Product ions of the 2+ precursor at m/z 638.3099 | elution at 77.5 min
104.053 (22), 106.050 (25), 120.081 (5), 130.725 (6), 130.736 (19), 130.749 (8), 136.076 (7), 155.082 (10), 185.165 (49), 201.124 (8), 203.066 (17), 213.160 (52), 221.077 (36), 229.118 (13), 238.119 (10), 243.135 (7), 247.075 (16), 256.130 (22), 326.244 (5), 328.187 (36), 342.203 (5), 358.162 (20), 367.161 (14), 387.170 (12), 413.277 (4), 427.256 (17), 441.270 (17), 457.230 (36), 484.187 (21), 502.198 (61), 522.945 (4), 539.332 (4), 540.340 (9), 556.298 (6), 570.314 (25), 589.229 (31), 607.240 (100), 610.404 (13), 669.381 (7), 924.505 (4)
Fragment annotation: 106.05 [y1 +S] | 221.08 [y2 +D] | 607.24 [y6] | 213.16 [b2 +VL] | 427.26 [b4 +VD] | 540.34 [b5 +L] | 669.38 [b6 +E] | 924.51 [b9 +PGT] | 203.07 [y2-18] | 589.23 [y6-18] | 185.17 [a2] | 155.08 [internal PG] | 201.12 [internal DL-28] | 229.12 [internal DL] | 238.12 [internal PGT-18] | 243.14 [internal LE] | 247.08 [internal MD] | 256.13 [internal PGT] | 328.19 [internal LVD] | 358.16 [internal DLE] | 387.17 [internal PGTM] | 441.27 [internal LVDL] | 457.23 [internal VDLE] | 502.20 [internal PGTMD] | 104.05 [Imm-M]
Peptide matches:
* VLVDLEPGTMDS	0.98
Elemental formula: C54H90N12O21S | Calculated monoisotopic mass: 1274.6064 Da | Share of listed intensity explained: 81% | Bonds covered: 7 of 11 | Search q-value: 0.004 | Neutral mass: 1274.605 Da | Order taken from the database: V1-L2, V3-D4, P7-T9

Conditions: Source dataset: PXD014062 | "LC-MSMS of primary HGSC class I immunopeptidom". organism=Homo sapiens. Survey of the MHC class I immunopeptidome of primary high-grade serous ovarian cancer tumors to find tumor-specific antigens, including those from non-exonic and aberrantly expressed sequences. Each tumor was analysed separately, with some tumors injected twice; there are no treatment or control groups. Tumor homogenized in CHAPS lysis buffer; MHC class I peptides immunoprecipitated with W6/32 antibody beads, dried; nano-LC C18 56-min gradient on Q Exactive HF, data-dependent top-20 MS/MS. Sample details: material: ovarian tumor tissue; clinical group: high-grade serous ovarian carcinoma; extract: MHC class I immunoprecipitated peptides (W6/32). No digest: the peptides were measured without adding a protease. The peptides were measured on Q Exactive HF.